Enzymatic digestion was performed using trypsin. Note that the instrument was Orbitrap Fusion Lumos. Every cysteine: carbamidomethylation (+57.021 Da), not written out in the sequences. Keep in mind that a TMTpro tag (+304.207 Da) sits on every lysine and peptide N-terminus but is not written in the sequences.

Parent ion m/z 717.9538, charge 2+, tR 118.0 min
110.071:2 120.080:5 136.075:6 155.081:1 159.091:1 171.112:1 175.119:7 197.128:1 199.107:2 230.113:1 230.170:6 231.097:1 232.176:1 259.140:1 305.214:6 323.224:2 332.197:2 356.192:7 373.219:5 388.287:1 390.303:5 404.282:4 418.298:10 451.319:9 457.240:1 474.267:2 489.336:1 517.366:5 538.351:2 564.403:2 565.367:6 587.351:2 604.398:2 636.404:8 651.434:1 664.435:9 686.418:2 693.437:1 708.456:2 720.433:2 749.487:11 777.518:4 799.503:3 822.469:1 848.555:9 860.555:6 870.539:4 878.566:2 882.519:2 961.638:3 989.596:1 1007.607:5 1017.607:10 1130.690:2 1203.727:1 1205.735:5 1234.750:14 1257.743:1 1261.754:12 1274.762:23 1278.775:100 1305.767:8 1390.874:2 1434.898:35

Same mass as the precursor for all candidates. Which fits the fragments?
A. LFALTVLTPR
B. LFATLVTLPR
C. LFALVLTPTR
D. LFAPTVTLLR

C, that is, LFALVLTPTR. Matched b and y ion counts: 10 for A, 7 for B, 14 for C and 7 for D.

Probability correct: 0.99
Fragment ions:
| m/z | ion |
|---|---|
| 120.08 | imm(F) |
| 175.12 | y1 |
| 259.14 | y2-NH3 |
| 305.21 | intact tag |
| 332.20 | int. FAL |
| 356.19 | y3-NH3 |
| 373.22 | y3 |
| 390.30 | a1 |
| 418.30 | b1 |
| 457.24 | y4-NH3 |
| 474.27 | y4 |
| 565.37 | b2 |
| 587.35 | y5 |
| 636.40 | b3 |
| 686.42 | y6 |
| 749.49 | b4 |
| 799.50 | y7 |
| 848.56 | b5 |
| 870.54 | y8 |
| 961.64 | b6 |
| 1017.61 | y9 |
| 1434.90 | precursor |